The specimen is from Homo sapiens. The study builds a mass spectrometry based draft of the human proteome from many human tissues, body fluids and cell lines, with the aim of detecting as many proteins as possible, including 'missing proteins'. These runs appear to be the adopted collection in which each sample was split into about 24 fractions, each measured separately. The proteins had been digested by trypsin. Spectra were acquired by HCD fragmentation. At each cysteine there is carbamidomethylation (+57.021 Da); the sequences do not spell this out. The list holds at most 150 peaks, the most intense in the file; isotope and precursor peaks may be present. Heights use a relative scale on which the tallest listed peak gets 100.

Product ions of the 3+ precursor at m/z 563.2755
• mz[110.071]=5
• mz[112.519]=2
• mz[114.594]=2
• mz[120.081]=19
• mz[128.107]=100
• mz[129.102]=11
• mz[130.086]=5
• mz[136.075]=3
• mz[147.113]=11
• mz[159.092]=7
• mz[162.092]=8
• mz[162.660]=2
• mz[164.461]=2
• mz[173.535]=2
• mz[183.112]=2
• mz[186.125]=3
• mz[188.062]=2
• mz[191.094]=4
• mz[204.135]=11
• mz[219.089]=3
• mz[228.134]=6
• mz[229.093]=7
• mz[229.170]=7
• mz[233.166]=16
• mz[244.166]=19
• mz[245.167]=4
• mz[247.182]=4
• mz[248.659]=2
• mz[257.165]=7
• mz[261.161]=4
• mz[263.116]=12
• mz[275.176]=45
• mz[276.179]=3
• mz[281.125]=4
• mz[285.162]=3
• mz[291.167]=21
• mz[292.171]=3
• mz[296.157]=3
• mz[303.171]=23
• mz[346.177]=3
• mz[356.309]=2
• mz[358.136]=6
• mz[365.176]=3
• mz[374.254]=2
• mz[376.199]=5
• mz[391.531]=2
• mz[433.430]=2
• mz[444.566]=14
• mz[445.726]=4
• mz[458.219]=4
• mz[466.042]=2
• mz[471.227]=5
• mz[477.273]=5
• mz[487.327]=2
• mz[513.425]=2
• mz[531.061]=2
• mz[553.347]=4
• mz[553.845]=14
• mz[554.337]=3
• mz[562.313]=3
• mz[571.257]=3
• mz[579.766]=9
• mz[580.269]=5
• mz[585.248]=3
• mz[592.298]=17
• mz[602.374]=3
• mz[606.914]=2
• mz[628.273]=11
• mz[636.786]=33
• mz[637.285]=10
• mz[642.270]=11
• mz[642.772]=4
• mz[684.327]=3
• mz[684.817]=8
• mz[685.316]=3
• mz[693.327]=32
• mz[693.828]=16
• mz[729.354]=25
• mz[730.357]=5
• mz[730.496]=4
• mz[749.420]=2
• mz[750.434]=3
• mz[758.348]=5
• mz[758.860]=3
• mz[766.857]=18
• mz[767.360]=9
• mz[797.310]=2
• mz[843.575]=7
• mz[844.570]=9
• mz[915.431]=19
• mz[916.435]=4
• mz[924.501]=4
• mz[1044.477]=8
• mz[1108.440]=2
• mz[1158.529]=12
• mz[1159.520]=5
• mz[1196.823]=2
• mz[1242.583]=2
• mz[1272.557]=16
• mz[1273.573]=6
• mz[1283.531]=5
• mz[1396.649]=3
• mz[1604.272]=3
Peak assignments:
  147.113 y1+ +K
  204.135 y2+ +G
  291.167 y3+ +S
  477.273 y5+ +SV
  592.298 y6+ +D
  729.354 y7+ +H
  365.176 y7++
  915.431 y8+ +W
  458.219 y8++
  1044.477 y9+ +E
  1158.529 y10+ +N
  579.766 y10++
  1272.557 y11+ +N
  636.786 y11++
  693.327 y12++ +I
  766.857 y13++ +F
  303.171 b2+ +(ac)-IF
  129.102 y1-H2O+
  130.086 y1-NH3+
  186.125 y2-H2O+
  571.257 y10-NH3++
  628.273 y11-NH3++
  684.327 y12-H2O++
  684.817 y12-NH3++
  758.348 y13-NH3++
  285.162 b2-H2O+
  128.107 a1+
  275.176 a2+
  228.134 int. IN
  229.093 int. NN
  233.166 int. FI-CO
  261.161 int. FI
  358.136 int. NNE
  110.071 imm. H
  120.081 imm. F
  159.092 imm. W
  276.179 a2+ isotope
  292.171 y3+ isotope
  580.269 y10++ isotope
  637.285 y11++ isotope
  685.316 y12-NH3++ isotope
  693.828 y12++ isotope
  730.357 y7+ isotope
  767.360 y13++ isotope
  916.435 y8+ isotope
Match: (ac)-IFINNEWHDSVSGK 99%
PTMs: acetylation on the N-terminus
Elemental formula: C76H110N20O24
Calculated mass: 1686.8002 Da
Taxon: Homo sapiens
Measured neutral mass: 1686.805 Da
Order taken from the database: S10-V11